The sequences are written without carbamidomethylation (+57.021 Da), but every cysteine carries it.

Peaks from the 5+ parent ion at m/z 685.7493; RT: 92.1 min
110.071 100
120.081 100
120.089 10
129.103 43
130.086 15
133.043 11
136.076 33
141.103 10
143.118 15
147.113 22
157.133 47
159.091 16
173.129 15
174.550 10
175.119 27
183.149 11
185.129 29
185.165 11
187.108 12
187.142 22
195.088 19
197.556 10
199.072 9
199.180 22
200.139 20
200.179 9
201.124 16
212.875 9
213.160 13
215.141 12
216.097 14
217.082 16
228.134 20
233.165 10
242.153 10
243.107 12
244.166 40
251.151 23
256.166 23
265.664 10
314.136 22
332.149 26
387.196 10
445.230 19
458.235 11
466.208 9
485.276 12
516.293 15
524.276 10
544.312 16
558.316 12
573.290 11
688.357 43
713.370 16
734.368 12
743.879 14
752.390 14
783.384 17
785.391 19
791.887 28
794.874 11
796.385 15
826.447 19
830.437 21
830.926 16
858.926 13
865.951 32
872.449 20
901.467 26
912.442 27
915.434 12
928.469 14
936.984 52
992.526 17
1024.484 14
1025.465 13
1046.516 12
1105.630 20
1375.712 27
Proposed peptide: GHHILSETELHVNDVDTDVAHISFTLTQAPK, probability 0.90
PTMs: none | Calculated mass: 3423.7059 Da | Bond coverage: 11 of 30 | Organism: Homo sapiens | Order not shown by the fragments: G1-H2, S6-N13, D16-H21, I22-L26, T27-A29
Peak annotations: 110.071 = imm(H) | 120.081 = imm(F) | 129.103 = y1-H2O | 244.166 = y2 | 791.887 = b14(2+) | 332.149 = b3 | 147.113 = y1 | 314.136 = b3-H2O | 1105.630 = y10 | 872.449 = y16(2+) | 445.230 = b4 | 195.088 = b2 | 783.384 = b14-NH3(2+) | 544.312 = y5 | 130.086 = y1-NH3 | 734.368 = b13(2+) | 558.316 = b5 | 466.208 = int HVND

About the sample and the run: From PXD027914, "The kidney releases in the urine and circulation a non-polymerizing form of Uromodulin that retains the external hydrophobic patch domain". Biological source: Homo sapiens. The sample: material: urine; method: Orbitrap Exploris 480, FAIMS 3 compensation voltages, 180 min gradient. Proteins were subjected to digestion with trypsin. The method of fragmentation was HCD.